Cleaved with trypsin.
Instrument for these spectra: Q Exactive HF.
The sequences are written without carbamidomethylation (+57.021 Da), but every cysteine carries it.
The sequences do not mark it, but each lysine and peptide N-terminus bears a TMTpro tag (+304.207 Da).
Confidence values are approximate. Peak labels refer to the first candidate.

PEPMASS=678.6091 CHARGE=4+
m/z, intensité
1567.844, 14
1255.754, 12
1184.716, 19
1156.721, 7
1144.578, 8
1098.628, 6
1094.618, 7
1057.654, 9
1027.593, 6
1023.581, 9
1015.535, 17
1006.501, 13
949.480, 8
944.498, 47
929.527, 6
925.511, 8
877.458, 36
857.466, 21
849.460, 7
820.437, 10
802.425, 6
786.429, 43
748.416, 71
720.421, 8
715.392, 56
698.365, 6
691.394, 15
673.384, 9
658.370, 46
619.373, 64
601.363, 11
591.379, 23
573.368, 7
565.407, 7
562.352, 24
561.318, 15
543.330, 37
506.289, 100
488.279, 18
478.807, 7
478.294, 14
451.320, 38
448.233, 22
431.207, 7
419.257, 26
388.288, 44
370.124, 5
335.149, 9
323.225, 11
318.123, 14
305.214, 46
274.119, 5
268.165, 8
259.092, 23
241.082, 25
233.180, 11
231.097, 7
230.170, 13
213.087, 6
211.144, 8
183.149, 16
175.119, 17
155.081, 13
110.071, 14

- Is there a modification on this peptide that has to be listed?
  No, nothing to report.

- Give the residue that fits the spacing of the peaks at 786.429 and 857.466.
  The spacing comes out at 71.037. That corresponds to alanine (A), residue mass 71.037.

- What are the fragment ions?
  y1 +R = 175.119, y2 +C = 335.149, y3 +I = 448.233, y4 +I = 561.318, y5 +P = 658.370, y6 +G = 715.392, y7 +A = 786.429, y8 +A = 857.466, y9 +S = 944.498, y10 +A = 1015.535, y11 +E = 1144.578, b1 +N = 419.257, b2 +S = 506.289, b3 +I = 619.373, b4 +E = 748.416, b5 +E = 877.458, b6 +E = 1006.501, b8 +EK = 1567.844, y2-NH3 = 318.123, y3-NH3 = 431.207, b2-H2O = 488.279, b3-H2O = 601.363, a2 = 478.294, a3 = 591.379, a4 = 720.421, a5 = 849.460, int. GP = 155.081, int. PI-CO = 183.149, int. PI = 211.144, int. EE-CO = 231.097, int. EE-H2O = 241.082, int. EE = 259.092, int. GPI = 268.165, int. EK = 562.352, int. EEK-H2O = 673.384, int. EEK = 691.394, int. EEEK = 820.437, intact tag = 305.214

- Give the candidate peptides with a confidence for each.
  * NSIEEEEKEASAAGPIICR [99%]

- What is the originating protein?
  Proton myo-inositol cotransporter (Slc2a13, Q921A2), residues 286 to 304.